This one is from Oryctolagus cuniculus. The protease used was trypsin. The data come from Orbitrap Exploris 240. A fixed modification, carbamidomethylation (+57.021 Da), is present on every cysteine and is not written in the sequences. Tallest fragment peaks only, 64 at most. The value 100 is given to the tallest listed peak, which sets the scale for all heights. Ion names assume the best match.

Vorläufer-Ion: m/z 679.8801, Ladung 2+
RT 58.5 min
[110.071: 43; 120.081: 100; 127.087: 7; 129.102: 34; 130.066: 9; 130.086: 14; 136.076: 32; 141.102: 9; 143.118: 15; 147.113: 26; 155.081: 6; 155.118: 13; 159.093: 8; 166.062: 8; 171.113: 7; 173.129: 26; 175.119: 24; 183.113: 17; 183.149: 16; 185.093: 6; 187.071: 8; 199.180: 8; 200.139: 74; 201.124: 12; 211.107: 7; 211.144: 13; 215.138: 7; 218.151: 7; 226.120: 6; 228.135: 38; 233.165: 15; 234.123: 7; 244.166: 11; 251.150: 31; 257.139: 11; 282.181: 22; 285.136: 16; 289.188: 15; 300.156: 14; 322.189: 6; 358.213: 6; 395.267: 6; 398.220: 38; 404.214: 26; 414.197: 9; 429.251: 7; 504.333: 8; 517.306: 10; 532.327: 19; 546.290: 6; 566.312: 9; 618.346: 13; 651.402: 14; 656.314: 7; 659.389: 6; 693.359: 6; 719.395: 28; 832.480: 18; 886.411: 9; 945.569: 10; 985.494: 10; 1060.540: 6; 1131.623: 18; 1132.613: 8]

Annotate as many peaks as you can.
129.102 -> y1-H2O; 130.086 -> y1-NH3; 147.113 -> y1; 200.139 -> a2; 201.124 -> y2-NH3; 211.107 -> b2-NH3; 218.151 -> y2; 228.135 -> b2; 289.188 -> y3; 300.156 -> LGE internal; 404.214 -> y4; 414.197 -> b4; 517.306 -> y5; 566.312 -> y11++; 618.346 -> y6; 719.395 -> y7; 832.480 -> y8; 945.569 -> y9; 1131.623 -> y11

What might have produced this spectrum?
NLGELITTLN(deam)AAK (confidence 0.99)